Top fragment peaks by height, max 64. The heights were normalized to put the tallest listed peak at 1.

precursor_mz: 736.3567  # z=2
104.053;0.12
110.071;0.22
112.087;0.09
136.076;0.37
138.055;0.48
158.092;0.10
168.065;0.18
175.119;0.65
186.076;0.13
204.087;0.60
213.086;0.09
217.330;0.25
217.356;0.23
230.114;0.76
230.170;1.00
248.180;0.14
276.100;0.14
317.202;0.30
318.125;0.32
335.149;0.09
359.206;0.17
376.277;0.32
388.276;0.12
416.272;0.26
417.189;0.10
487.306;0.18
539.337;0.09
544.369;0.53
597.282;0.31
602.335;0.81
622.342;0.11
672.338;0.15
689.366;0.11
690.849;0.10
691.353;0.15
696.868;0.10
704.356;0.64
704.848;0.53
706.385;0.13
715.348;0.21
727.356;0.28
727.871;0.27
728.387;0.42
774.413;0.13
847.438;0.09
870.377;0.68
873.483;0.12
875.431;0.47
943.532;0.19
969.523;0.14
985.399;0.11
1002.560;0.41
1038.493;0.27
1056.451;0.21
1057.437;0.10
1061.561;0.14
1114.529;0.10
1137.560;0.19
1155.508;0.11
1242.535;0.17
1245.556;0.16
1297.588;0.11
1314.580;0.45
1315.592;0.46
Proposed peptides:
#1 [+229.1629]-SVADSGEYVC[+57.0215]R - high, 99%
Modified residues: a TMT 6/10/11-plex tag on the N-terminus and carbamidomethylation on C10 | Precursor error: +0.9 ppm | Matched intensity: 42% | Species: Rattus norvegicus | Measured neutral mass: 1470.699 Da
Peak labels: 112.087 R-17 immonium; 136.076 Y immonium; 158.092 y1-17; 175.119 y1; 230.170 cleaved tag; 317.202 b1; 318.125 y2-17; 335.149 y2; 388.276 a2; 416.272 b2; 417.189 y3-17; 487.306 b3; 597.282 y4; 602.335 b4; 689.366 b5; 727.356 precursor-18^2; 847.438 a7; 870.377 y7; 875.431 b7; 985.399 y8; 1038.493 b8; 1137.560 b9; 1155.508 y10; 1297.588 b10

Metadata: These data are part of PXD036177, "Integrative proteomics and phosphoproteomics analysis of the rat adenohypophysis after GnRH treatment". The material is from Rattus norvegicus. The protease here was trypsin. Fragment spectra were generated by HCD and measured on Q Exactive HF.